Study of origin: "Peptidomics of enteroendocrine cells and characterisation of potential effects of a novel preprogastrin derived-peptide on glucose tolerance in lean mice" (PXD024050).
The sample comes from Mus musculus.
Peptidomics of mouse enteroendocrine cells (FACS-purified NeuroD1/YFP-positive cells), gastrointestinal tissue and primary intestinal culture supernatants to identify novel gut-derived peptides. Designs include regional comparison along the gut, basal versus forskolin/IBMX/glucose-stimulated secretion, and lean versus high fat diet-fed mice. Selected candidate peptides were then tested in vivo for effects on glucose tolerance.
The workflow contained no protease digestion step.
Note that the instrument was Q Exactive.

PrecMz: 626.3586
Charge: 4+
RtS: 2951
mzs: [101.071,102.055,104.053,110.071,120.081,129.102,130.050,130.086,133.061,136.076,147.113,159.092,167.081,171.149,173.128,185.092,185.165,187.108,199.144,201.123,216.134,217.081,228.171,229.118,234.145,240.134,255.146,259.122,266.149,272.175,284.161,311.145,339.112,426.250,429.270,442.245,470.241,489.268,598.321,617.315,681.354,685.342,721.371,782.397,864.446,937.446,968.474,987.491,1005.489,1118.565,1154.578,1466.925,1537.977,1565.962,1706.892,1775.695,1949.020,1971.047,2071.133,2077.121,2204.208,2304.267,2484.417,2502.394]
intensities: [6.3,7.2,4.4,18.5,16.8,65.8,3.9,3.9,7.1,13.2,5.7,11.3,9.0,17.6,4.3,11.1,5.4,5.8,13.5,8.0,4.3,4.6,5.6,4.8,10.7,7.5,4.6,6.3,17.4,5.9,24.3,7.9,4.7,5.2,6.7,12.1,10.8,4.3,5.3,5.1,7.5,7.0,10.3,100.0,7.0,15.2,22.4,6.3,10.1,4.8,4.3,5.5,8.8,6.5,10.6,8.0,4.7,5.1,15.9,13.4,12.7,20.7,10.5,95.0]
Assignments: y1 147.113; y2 234.145; y7 721.371; y9 937.446; y16 1706.892; y18 1949.020; y19 2077.121; y21 2304.267; b2 199.144; b14 1565.962; b19 2071.133; y1-H2O 129.102; y1-NH3 130.086; y2-H2O 216.134; y6-NH3 617.315; a2 171.149; a14 1537.977; immonium E 102.055
Top hit: VVVKKIETRDGKLVSESSDVVSK (probable, 90%)
Monoisotopic mass: 2501.4065 Da
Precursor mass error: -0.5 ppm
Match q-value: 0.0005
Protein's organism: Mus musculus
Stretches of unproven order: V3-K4, I6-E7, T8-V14, S15-E16, S17-D19